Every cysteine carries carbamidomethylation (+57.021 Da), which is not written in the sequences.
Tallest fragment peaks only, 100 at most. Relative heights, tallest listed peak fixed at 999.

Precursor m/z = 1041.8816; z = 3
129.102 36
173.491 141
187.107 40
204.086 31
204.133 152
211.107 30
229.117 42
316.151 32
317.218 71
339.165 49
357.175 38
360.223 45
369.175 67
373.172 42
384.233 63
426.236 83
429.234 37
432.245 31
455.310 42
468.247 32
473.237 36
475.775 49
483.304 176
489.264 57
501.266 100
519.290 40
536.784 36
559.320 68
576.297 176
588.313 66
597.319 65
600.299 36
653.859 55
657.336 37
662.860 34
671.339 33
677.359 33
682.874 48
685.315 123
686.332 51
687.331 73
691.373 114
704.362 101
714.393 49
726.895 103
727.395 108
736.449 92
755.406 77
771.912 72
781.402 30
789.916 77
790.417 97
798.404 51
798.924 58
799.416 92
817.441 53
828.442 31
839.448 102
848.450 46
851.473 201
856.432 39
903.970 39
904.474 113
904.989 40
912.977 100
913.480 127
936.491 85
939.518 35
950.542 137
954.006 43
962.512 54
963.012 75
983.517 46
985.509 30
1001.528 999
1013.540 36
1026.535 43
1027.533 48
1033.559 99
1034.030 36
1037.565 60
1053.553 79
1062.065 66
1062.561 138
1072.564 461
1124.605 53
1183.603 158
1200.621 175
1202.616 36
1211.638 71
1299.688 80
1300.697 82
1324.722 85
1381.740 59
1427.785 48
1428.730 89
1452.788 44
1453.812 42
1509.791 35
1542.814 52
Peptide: GGIRVPGVDVSSSLGAGSVEVQAPSLQSGDIGK
Assignment confidence: 99%
Alternatives: none
Mods: none | Elemental formula: C132H223N39O48 | Error: +0.7 ppm | Share of listed intensity explained: 79% | Order not shown by the fragments: G1-R4, P6-V8, G32-K33
Assigned peaks:
  129.102 y1-18
  187.107 y2-17
  204.133 y2
  211.107 int(VE-18)
  229.117 int(VE)
  316.151 int(SVE)
  317.218 y3
  339.165 int(EVQ-18)
  357.175 int(EVQ)
  369.175 int(PGVD)
  373.172 int(GSVE)
  384.233 b4
  426.236 b9^2+
  432.245 y4
  455.310 a5
  468.247 int(PGVDV)
  475.775 b10^2+
  483.304 b5
  489.264 y5
  501.266 y10^2+
  519.290 b11^2+
  536.784 y11^2+
  576.297 y6
  597.319 b13-18^2+
  653.859 b14-18^2+
  662.860 b14^2+
  687.331 y7-17
  691.373 b15^2+
  704.362 y7
  726.895 b16^2+
  727.395 b16^2+ 13C
  736.449 b8
  755.406 b17^2+
  789.916 b18-18^2+
  790.417 b18-17^2+
  798.924 b18^2+
  817.441 y8
  839.448 b19-18^2+
  848.450 b19^2+
  851.473 b9
  903.970 b20-18^2+
  904.474 y9
  912.977 b20^2+
  913.480 b20^2+ 13C
  950.542 b10
  954.006 b21-17^2+
  962.512 b21^2+
  963.012 b21^2+ 13C
  983.517 y10-18
  1001.528 y10
  1026.535 b22^2+
  1037.565 b11
  1053.553 b23-17^2+
  1062.065 b23^2+
  1062.561 b23^2+ 13C
  1072.564 y11
  1124.605 b12
  1183.603 y12-17
  1200.621 y12
  1211.638 b13
  1299.688 y13
  1300.697 y13 13C
  1324.722 b14
  1381.740 b15
  1428.730 y14
  1452.788 b16
  1509.791 b17

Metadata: This one is from Mus musculus. The study asks why tumor-associated macrophages cross-present antigens poorly, linking this to hyperactive lysosomal cysteine protease activity, and tests a lysosome-targeted DNA nanodevice (E64-DNA) that inhibits these proteases in mouse tumor models. Proteomics compared whole-cell lysates of M1 and M2 bone marrow-derived macrophages and sorted M1-like and M2-like tumor-associated macrophages. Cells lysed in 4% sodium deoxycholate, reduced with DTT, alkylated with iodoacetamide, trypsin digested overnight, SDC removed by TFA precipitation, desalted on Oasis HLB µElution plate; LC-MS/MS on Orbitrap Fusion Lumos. Protein cleavage by trypsin. Setup: Orbitrap Fusion Lumos, HCD.